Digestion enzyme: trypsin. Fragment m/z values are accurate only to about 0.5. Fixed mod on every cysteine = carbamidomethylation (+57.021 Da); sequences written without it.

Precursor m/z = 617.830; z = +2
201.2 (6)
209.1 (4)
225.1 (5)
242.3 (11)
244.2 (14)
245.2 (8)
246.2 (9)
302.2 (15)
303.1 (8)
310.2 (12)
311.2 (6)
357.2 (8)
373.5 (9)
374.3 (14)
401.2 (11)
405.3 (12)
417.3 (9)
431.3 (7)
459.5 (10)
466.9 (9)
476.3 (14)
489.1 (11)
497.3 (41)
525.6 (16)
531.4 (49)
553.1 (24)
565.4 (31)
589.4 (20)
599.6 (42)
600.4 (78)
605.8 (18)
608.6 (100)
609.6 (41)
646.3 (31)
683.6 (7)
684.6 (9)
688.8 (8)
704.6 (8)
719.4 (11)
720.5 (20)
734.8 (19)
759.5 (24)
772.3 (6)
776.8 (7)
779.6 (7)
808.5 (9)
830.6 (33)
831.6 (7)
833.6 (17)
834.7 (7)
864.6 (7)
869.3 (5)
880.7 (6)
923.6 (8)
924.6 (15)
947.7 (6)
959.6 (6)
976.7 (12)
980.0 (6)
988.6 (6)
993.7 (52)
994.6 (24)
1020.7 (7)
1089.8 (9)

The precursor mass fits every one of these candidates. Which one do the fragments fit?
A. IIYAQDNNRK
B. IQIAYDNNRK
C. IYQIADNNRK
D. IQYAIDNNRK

IQYAIDNNRK, option D. b and y ions with a match: 6 for A, 11 for B, 8 for C and 13 for D.

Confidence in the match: firm, 99%
Fragment annotation: {"417.3": "y3", "531.4": "y4", "646.3": "y5", "759.5": "y6", "830.6": "y7", "993.7": "y8", "497.3": "y8++", "242.3": "b2", "405.3": "b3", "476.3": "b4", "589.4": "b5", "704.6": "b6", "225.1": "b2-NH3", "608.6": "precursor-H2O++", "831.6": "y7 isotope", "994.6": "y8 isotope"}